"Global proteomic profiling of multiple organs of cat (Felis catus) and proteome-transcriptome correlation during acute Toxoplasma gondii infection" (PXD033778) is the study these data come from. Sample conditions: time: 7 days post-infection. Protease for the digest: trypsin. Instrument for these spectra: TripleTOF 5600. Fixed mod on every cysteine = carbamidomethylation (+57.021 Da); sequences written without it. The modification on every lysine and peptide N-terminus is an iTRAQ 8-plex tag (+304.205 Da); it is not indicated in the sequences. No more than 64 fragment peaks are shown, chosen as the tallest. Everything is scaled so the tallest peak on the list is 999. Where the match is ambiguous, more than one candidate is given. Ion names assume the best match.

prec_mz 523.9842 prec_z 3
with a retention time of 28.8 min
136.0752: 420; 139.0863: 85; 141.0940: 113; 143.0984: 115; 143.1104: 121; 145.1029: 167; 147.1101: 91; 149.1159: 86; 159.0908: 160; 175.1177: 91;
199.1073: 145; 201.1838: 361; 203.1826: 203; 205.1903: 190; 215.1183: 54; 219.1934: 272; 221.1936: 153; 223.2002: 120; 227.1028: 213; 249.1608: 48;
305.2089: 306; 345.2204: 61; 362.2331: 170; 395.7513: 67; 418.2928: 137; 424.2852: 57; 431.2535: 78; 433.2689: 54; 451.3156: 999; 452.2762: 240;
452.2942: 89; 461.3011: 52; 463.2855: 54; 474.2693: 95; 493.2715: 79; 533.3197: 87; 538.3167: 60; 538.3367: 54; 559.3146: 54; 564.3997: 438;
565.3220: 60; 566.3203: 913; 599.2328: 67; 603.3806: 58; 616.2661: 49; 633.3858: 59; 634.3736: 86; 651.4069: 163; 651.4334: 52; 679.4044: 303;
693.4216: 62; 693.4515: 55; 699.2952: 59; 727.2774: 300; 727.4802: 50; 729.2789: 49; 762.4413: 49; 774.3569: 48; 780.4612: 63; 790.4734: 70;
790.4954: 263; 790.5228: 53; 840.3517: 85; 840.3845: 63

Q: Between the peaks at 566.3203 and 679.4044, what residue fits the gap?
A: A difference of 113.0841 is observed; it matches leucine or isoleucine (L/I), residue mass 113.0841.

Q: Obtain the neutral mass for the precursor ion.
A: 1568.931 Da, which is the difference m/z − 1.00728 multiplied by 3.

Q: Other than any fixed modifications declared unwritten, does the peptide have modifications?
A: Negative.

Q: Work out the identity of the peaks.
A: 305.2089 is tag ion | 395.7513 is y4^2+ | 424.2852 is a1 | 451.3156 is y1 | 452.2762 is b1 | 564.3997 is y2 | 566.3203 is b2 | 651.4069 is a3 | 679.4044 is b3 | 762.4413 is b4-H2O | 780.4612 is b4 | 790.4954 is y4

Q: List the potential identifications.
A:
- FNITPEIK | 99%

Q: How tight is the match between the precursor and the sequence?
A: Calculation gives m/z 523.9869, hence an error of -5.1 ppm.

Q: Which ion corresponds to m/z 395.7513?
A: Identity of m/z 395.7513: y4^2+ - the last 4 residues (PEIK), charge 2+.